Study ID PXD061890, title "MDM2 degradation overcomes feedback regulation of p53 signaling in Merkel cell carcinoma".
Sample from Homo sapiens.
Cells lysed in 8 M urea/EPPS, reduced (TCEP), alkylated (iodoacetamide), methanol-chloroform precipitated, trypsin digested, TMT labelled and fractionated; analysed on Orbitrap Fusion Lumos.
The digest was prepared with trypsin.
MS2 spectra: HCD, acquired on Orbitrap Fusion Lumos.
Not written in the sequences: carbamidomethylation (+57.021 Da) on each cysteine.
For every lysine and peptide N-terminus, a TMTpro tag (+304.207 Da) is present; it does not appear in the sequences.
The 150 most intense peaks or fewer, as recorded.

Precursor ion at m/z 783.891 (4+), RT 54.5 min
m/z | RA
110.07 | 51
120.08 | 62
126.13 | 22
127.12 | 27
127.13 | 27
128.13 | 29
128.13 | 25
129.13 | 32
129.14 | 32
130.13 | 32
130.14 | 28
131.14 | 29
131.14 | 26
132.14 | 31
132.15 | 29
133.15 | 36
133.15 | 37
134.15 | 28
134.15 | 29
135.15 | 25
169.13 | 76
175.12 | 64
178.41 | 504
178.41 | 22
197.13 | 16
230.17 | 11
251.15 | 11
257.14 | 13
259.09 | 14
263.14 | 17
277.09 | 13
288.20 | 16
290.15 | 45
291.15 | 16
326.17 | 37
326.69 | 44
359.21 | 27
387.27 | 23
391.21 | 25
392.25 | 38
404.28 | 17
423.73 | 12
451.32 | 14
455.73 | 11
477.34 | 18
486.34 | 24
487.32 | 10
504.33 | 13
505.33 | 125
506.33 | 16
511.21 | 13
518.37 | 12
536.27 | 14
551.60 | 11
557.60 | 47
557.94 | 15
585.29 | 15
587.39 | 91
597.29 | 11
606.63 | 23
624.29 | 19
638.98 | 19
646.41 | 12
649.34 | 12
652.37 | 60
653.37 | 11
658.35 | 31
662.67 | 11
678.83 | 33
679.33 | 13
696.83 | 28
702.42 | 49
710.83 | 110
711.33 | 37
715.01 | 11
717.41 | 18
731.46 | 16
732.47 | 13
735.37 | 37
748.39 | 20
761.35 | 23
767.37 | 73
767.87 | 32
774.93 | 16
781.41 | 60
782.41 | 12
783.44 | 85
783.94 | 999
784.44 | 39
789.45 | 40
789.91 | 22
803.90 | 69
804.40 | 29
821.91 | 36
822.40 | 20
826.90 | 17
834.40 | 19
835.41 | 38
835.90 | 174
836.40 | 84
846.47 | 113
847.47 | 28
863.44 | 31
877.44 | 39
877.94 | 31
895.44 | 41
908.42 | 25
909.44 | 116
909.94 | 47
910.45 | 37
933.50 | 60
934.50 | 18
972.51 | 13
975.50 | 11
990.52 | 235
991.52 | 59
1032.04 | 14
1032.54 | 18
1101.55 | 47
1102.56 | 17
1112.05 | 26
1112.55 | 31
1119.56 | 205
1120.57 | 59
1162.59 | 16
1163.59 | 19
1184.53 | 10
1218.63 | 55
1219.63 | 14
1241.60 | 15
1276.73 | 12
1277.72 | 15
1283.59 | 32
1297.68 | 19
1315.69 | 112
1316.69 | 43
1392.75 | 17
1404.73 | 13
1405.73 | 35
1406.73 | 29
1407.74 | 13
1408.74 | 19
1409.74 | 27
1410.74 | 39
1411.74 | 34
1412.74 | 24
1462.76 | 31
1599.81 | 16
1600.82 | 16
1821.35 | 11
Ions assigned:
175.12	y1
288.20	y2
387.27	y3
486.34	y4
587.39	y5
702.42	y6
789.45	y7
846.47	y8
933.50	y9
990.52	y10
1119.56	y11
1218.63	y12
1315.69	y13
658.35	y13^2+
1462.76	y14
1599.81	y15
1032.04	y20^2+
1112.05	y21^2+
392.25	b1
505.33	b2
652.37	b3
781.41	b4
910.45	b5
1184.53	b8
1283.59	b9
710.83	b10^2+
767.37	b11^2+
835.90	b12^2+
557.60	b12^3+
909.44	b13^2+
606.63	b13^3+
638.98	b14^3+
715.01	b16^3+
972.51	y10-H2O
1101.55	y11-H2O
1297.68	y13-H2O
649.34	y13-H2O^2+
487.32	b2-H2O
717.41	b4-CH4SO
826.90	b12-H2O^2+
477.34	a2
169.13	int PV-CO
197.13	int PV
251.15	int HI
259.09	int EE
277.09	int M(ox)E
326.17	int PVE
110.07	Imm-H
120.08	Imm-F
126.13	reporter ion
127.12	reporter ion
127.13	reporter ion
128.13	reporter ion
128.13	reporter ion
129.13	reporter ion
129.14	reporter ion
130.13	reporter ion
130.14	reporter ion
131.14	reporter ion
131.14	reporter ion
132.14	reporter ion
132.15	reporter ion
133.15	reporter ion
133.15	reporter ion
134.15	reporter ion
134.15	reporter ion
135.15	reporter ion
506.33	b2 isotope
557.94	b12^3+ isotope
653.37	b3 isotope
711.33	b10^2+ isotope
767.87	b11^2+ isotope
782.41	b4 isotope
836.40	b12^2+ isotope
847.47	y8 isotope
909.94	b13^2+ isotope
934.50	y9 isotope
991.52	y10 isotope
1032.54	y20^2+ isotope
1102.56	y11-H2O isotope
1112.55	y21^2+ isotope
1120.57	y11 isotope
1316.69	y13 isotope
1600.82	y15 isotope
Proposed peptides:
  SIM(ox)EECGGVHIHFPVEGSGSDTVVIR	high, 99%
Calculated monoisotopic mass: 3131.5341 Da
Matched intensity: 55%
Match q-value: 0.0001
Protein: Vigilin (HDLBP, Q00341)
Residues: 678-703
Protein's organism: Homo sapiens